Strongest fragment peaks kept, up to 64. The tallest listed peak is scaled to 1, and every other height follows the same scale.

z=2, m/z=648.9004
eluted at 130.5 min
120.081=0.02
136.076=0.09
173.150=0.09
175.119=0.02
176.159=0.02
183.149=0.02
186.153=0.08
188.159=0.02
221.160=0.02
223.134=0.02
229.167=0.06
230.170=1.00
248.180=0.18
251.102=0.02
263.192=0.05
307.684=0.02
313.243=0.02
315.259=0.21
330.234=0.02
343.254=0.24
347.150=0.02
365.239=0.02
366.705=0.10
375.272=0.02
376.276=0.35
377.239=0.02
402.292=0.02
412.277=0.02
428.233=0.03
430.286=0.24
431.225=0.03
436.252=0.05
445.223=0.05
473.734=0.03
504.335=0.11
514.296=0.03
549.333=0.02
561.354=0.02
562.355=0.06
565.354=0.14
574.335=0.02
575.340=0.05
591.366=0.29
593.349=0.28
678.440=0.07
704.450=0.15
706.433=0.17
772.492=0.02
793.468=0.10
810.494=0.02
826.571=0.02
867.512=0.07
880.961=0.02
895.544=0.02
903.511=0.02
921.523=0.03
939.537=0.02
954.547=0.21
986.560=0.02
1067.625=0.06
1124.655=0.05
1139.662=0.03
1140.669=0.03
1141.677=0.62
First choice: [TMT6plex]-LSYISQK[TMT6plex]
Probability: 0.99
Chemical formula: C54[13C]8H103N11[15N]2O16; Theoretical neutral mass: 1295.7855 Da; Precursor mass error: +0.6 ppm; Explained intensity: 65%; From protein: Laminin subunit gamma-2 (LAMC2, Q13753); Protein positions: 976-982; Species: Homo sapiens
Assigned peaks:
m/z 136.076: imm Y
m/z 230.170: tag ion
m/z 251.102: SY internal
m/z 315.259: a1
m/z 343.254: b1
m/z 376.276: y1
m/z 402.292: a2
m/z 412.277: b2-18
m/z 430.286: b2
m/z 504.335: y2
m/z 565.354: a3
m/z 574.335: y3-17
m/z 575.340: b3-18
m/z 591.366: y3
m/z 593.349: b3
m/z 678.440: a4
m/z 704.450: y4
m/z 706.433: b4
m/z 793.468: b5
m/z 867.512: y5
m/z 903.511: b6-18
m/z 921.523: b6
m/z 954.547: y6

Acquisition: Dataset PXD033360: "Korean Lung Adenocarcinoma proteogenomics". The sample derives from Homo sapiens. The sample: material: lung tissue; clinical group: never-smoker lung adenocarcinoma without EGFR or ALK alteration; extract: tryptic peptides, high-pH reversed-phase fraction, global proteome; fraction: 23. Protease used: trypsin. Acquisition details: instrument Q Exactive, fragmentation HCD.